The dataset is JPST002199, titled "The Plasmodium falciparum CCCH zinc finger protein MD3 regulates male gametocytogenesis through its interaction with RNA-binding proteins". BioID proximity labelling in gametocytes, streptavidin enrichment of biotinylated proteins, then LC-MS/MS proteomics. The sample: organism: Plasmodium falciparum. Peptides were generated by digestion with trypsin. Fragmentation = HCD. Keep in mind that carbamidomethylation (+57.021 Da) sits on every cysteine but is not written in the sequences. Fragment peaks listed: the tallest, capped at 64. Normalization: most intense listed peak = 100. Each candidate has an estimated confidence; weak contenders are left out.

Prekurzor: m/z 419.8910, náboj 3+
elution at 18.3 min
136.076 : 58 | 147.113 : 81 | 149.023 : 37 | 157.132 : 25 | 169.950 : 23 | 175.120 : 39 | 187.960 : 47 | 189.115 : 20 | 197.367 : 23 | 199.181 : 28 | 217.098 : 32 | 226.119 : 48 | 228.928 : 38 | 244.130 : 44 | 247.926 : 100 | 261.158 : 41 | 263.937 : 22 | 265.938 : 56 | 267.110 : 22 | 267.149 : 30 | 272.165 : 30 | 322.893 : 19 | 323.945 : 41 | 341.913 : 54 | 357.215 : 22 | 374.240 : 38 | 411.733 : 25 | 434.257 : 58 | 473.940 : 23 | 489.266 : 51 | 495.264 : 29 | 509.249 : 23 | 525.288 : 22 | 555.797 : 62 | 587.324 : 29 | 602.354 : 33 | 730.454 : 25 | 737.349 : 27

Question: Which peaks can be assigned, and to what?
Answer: y1 +K (147.113); y2 +N (261.158); y3 +I (374.240); y4 +D (489.266); y5 +I (602.354); y6 +K (730.454); y7^2+ +H (434.257); y9^2+ +NE (555.797); y2-17 (244.130); y3-17 (357.215); internal NEHK (509.249)

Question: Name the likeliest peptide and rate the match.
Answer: FNEHKIDINK (prob. 99%)

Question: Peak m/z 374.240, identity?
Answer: The peak at m/z 374.240 is the ion y3, which here means the last 3 residues (INK), charge 1+.